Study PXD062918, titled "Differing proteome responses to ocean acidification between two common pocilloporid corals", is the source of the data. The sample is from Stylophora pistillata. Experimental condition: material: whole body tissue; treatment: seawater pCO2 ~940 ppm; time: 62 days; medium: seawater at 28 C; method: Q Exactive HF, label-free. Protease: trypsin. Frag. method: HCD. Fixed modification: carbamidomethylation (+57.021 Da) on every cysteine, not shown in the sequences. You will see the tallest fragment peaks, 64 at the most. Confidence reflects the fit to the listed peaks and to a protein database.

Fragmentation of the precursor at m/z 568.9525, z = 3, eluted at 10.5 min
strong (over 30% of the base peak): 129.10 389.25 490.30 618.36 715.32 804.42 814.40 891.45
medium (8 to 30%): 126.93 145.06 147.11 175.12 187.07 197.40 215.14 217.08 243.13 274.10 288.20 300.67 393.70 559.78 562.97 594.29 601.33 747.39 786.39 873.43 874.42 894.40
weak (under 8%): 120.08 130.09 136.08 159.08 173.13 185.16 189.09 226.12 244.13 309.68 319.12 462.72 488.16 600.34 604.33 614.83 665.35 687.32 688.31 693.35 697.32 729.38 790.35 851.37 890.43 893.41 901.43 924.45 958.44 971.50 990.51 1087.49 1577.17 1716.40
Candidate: VKDEEGGVSGEQTTLR, probability 95%
Calculated mass: 1703.8326 Da
Matched intensity: 66%
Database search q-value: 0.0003
Protein: Poly(RC)-binding protein 3 (PCBP3, A0A2B4T0A2)
Residues: 29-44
Species: Stylophora pistillata
Measured neutral mass: 1703.836 Da
Residues the ladder does not order: V1-G7
Peak assignments: 175.12 -> y1, 288.20 -> y2, 389.25 -> y3, 490.30 -> y4, 618.36 -> y5, 309.68 -> y5^2, 747.39 -> y6, 804.42 -> y7, 891.45 -> y8, 990.51 -> y9, 715.32 -> b7, 814.40 -> b8, 901.43 -> b9, 958.44 -> b10, 1087.49 -> b11, 600.34 -> y5-18, 601.33 -> y5-17, 300.67 -> y5-18^2, 729.38 -> y6-18, 393.70 -> y7-18^2, 873.43 -> y8-18, 874.42 -> y8-17, 697.32 -> b7-18, 687.32 -> a7, 786.39 -> a8, 145.06 -> internal SG, 159.08 -> internal EG-28, 187.07 -> internal EG, 215.14 -> internal TL, 244.13 -> internal KD, 274.10 -> internal SGE